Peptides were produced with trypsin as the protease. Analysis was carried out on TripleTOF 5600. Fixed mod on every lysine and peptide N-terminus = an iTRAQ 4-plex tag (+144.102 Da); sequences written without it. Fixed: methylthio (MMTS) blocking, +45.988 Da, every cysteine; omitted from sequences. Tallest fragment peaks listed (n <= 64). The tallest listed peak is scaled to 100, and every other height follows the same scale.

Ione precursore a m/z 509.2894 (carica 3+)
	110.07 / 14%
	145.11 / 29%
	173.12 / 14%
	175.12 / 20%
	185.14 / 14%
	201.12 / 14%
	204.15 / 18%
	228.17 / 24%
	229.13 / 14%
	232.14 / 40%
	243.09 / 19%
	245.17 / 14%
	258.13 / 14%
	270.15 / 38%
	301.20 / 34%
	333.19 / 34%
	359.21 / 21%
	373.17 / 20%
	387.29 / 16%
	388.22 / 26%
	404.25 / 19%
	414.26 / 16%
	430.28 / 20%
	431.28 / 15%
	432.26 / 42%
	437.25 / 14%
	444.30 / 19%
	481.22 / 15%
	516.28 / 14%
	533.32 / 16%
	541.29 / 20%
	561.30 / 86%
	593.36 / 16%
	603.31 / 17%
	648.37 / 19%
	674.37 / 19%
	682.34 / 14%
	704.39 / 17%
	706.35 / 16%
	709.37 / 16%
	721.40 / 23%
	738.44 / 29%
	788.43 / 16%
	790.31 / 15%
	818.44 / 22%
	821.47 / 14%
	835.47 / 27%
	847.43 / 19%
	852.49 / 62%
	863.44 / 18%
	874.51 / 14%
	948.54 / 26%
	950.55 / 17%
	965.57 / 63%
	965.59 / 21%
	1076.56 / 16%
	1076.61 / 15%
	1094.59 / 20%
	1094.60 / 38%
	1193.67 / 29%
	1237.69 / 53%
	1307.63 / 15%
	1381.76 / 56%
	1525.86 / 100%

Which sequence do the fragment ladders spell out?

Precursor at m/z 509.2894 and 3+, hence neutral mass 1524.846 Da.

y ions: C-terminus first, starting mass water plus a proton (19.018):
y1 175.12: +156.10 = R
y? 738.44: +563.32 = unidentified residues
y? 852.49: +114.05 = N
y? 965.57: +113.08 = L/I
y? 1094.60: +129.03 = E
y? 1193.67: +99.07 = V
Step from the last y ion to MH+: 332.18 = a gap that fits G + M, or S + T, after taking off the terminal +144.10 (order open)

b series from the N-terminal end, starting value H+ (1.007):
b1 232.14: +231.13 = S with the terminal +144.10
b2 333.19: +101.05 = T
b3 432.26: +99.07 = V
b4 561.30: +129.04 = E
b6 788.43: +227.13 = a gap that fits A + R, or L/I + N, or Q + V (order open)

That gives STVELN[563.32 Da]R; these steps do not settle the rest. L is written for L/I.

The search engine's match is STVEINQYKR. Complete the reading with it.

563.32 = QYK[+144.1021] (calculated 563.319)
Whole peptide: calculated 1524.850 Da, measured 1524.846.

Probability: 99%
Fragment annotation: precursor 1525.86, b4 561.30, y6 965.57, y5 852.49, b3 432.26, b1 232.14, y7 1094.60, b2 333.19, y4 738.44, y8 1193.67, intact tag 145.11, y5-NH3 835.47, y6-NH3 948.54, y1 175.12, y2-NH3 430.28, a1 204.15, b6 788.43, y3-NH3 593.36, y7-H2O 1076.61